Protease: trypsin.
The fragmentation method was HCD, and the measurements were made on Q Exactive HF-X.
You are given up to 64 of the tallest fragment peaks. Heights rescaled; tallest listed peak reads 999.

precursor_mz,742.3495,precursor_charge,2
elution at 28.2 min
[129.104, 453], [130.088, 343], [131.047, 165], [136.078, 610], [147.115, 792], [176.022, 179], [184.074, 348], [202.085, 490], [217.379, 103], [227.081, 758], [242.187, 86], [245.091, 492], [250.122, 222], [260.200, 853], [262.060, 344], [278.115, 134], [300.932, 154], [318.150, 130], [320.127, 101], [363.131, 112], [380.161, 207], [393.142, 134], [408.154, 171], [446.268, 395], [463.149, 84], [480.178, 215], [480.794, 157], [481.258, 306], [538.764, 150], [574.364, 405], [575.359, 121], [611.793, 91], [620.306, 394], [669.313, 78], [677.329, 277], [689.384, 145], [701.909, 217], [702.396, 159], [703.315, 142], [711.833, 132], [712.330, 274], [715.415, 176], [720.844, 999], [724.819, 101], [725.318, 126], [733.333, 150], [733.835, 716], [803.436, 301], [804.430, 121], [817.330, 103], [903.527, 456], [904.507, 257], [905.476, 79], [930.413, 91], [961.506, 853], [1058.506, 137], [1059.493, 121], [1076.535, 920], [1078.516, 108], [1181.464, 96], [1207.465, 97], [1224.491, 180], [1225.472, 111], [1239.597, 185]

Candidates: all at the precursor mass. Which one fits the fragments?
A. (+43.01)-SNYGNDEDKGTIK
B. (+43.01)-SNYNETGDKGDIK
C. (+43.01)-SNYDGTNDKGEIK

C, that is, (+43.01)-SNYDGTNDKGEIK.

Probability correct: 0.90
Peaks accounted for: 129.10 -> y1-18, 130.09 -> y1-17, 131.05 -> b1, 136.08 -> imm(Y), 147.12 -> y1, 227.08 -> b2-18, 242.19 -> y2-18, 245.09 -> b2, 250.12 -> internal NY-28, 260.20 -> y2, 278.12 -> internal NY, 380.16 -> a3, 408.15 -> b3, 446.27 -> y4, 481.26 -> y9^2, 538.76 -> y10^2, 574.36 -> y5, 611.79 -> y11-17^2, 620.31 -> y11^2, 677.33 -> y12^2, 689.38 -> y6, 733.33 -> precursor-18^2, 733.84 -> precursor-17^2, 803.44 -> y7, 961.51 -> y9, 1076.54 -> y10, 1207.47 -> b11-17, 1224.49 -> b11, 1239.60 -> y11